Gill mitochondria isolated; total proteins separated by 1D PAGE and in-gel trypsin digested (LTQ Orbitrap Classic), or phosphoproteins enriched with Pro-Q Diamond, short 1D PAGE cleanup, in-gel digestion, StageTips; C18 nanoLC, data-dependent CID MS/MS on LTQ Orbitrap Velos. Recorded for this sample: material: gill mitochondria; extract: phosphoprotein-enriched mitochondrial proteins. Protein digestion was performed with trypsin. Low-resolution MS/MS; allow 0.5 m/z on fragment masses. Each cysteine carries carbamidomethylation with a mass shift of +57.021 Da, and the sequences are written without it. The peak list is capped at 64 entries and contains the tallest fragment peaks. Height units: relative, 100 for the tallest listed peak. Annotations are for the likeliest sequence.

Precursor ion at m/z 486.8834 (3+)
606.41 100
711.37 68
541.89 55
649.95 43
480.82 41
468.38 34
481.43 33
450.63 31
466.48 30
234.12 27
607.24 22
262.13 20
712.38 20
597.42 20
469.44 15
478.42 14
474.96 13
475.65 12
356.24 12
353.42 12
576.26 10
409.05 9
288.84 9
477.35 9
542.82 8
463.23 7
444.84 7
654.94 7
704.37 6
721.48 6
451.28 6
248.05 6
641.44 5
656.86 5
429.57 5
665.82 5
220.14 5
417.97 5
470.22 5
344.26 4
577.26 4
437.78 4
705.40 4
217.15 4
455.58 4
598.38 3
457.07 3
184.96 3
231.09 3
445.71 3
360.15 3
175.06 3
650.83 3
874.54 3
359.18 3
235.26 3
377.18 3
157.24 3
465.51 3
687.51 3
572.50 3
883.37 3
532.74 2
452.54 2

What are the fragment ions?
463.23 -> y3; 576.26 -> y4; 288.84 -> y4^2+; 353.42 -> y5^2+; 468.38 -> y7^2+; 541.89 -> y8^2+; 606.41 -> y9^2+; 649.95 -> y10^2+; 248.05 -> b2; 377.18 -> b3; 883.37 -> b7; 656.86 -> b10^2+; 597.42 -> y9-18^2+; 359.18 -> b3-18; 220.14 -> a2; 409.05 -> y6-18^2+ or y6-17^2+; 480.82 -> parent-18^3+; 577.26 -> y4 13C

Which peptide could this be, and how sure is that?
CSEFTEEICRK
P(correct): 0.99

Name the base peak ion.
At m/z 606.41: y9^2+, corresponding to the last 9 residues (EFTEEICRK), charge 2+.